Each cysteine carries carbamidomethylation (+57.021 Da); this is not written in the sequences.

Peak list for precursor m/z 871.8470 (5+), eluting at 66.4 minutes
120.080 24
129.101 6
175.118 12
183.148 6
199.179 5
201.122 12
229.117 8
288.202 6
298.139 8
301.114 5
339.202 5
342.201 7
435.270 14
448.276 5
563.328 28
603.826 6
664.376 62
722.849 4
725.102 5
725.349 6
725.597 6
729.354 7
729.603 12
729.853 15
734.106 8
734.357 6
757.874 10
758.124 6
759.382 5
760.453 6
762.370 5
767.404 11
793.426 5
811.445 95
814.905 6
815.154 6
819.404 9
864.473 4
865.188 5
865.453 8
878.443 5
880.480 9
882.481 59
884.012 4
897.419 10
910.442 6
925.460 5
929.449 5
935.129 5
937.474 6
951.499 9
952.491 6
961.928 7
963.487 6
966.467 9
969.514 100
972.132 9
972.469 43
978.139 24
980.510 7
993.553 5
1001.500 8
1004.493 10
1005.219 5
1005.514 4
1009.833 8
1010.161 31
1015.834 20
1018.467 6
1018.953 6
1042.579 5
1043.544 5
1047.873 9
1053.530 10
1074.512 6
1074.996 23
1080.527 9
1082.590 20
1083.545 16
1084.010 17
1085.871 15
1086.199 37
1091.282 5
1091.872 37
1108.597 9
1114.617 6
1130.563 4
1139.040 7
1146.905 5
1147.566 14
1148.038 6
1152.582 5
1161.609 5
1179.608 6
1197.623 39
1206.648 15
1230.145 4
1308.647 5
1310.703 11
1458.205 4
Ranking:
1) QDGSYTYHSTNKDNKAELIKPIQNGEIIDISAFTQFLR - probable
Modified residues: none
Chemical formula: C193H300N52O63
Theoretical neutral mass: 4354.1870 Da
Share of listed intensity explained: 53%
Bond coverage: 14 of 37
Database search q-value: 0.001
Protein: Actin-like protein ARP9 (ARP9, Q05123)
Position in protein: 47-84
Measured neutral mass: 4354.199 Da
Stretches of unproven order: Q1-G3, S4-G25
Peak identities:
y1: 175.118
y2: 288.202
y3: 435.270
y4: 563.328
y5: 664.376
y6: 811.445
y7: 882.481
y8: 969.514
y9: 1082.590
y10: 1197.623
y11: 1310.703
b3: 301.114
b25+++: 935.129
b26+++: 978.139
b27+++: 1015.834
b28+++: 1053.530
b29+++: 1091.872
y7-H2O: 864.473
y7-NH3: 865.453
y8-H2O: 951.499
y8-NH3: 952.491
y10-H2O: 1179.608
b19-NH3++: 1074.996
b20-NH3++: 1139.040
IS internal: 201.122
ID internal: 229.117
PIQ internal: 339.202
IID internal: 342.201
Imm-F: 120.080

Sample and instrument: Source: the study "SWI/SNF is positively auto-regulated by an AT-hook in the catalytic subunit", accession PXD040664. The analysed material came from Saccharomyces cerevisiae. Protease: trypsin. Setup: LTQ Orbitrap Elite, HCD.